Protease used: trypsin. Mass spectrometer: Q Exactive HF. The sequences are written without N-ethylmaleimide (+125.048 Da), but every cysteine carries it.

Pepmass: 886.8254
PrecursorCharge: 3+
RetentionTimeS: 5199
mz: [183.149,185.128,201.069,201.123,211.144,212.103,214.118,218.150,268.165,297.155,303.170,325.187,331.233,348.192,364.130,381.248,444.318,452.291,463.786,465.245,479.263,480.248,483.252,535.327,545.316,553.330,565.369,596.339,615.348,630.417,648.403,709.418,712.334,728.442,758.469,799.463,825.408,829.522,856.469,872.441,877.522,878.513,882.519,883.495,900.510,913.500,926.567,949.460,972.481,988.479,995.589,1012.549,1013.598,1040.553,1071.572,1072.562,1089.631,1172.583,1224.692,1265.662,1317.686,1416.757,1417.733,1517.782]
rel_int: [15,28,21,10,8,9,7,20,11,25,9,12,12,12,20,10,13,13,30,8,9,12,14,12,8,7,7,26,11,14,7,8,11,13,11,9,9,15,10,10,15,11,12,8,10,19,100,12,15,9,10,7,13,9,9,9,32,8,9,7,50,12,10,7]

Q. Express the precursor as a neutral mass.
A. The neutral mass is 2657.454 Da, from (m/z − 1.00728) × 3.

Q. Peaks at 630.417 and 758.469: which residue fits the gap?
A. The observed gap, 128.052, agrees with the residue mass of glutamine (Q), 128.059.

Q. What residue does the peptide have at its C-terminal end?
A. The residue is lysine (K).

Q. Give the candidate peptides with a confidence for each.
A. IAYPLGLATLGATVCYPAQSVIIAK (confidence 99%)

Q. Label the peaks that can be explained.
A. 218.150: y2+, 331.233: y3+, 444.318: y4+, 630.417: y6+, 758.469: y7+, 829.522: y8+, 926.567: y9+, 463.786: y9++, 1089.631: y10+, 545.316: y10++, 1317.686: y11+, 1416.757: y12+, 1517.782: y13+, 185.128: b2+, 348.192: b3+, 615.348: b6+, 728.442: b7+, 799.463: b8+, 900.510: b9+, 1013.598: b10+, 201.123: y2-NH3+, 882.519: b9-H2O+, 995.589: b10-H2O+, 1224.692: b13-H2O+, 183.149: int PL-CO, 211.144: int PL, 268.165: int PLG, 297.155: int PAQ, 381.248: int PLGL, 483.252: int PAQSV, 553.330: int PLGLAT, 596.339: int PAQSVI